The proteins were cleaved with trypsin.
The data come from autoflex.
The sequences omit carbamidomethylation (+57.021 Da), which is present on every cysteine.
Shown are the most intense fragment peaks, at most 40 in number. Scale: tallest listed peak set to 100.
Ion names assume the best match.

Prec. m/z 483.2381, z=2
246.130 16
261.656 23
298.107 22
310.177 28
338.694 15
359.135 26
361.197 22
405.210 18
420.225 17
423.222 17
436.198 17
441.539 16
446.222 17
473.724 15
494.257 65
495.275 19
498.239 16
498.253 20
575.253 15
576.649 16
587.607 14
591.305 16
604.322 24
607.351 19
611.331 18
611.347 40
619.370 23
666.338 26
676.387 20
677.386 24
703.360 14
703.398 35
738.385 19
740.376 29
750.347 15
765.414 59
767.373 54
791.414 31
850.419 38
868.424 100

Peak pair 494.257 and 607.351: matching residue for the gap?
Observed 113.094, residue mass 113.084, matched to leucine or isoleucine (L/I).

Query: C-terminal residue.
Lysine, written K.

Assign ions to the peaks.
| m/z | ion |
|---|---|
| 359.135 | b(3)+ |
| 405.210 | y(3)-H2O+ |
| 423.222 | y(3)+ |
| 494.257 | y(4)+ |
| 607.351 | y(5)+ |
| 750.347 | y(6)-NH3+ |
| 767.373 | y(6)+ |
| 850.419 | y(7)-H2O+ |
| 868.424 | y(7)+ |

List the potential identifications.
{"PTCLAEFK": "99%"}

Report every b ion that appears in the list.
b3.

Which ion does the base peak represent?
At m/z 868.424 the ion is y(7)+, which denotes the last 7 residues (TCLAEFK), charge 1+.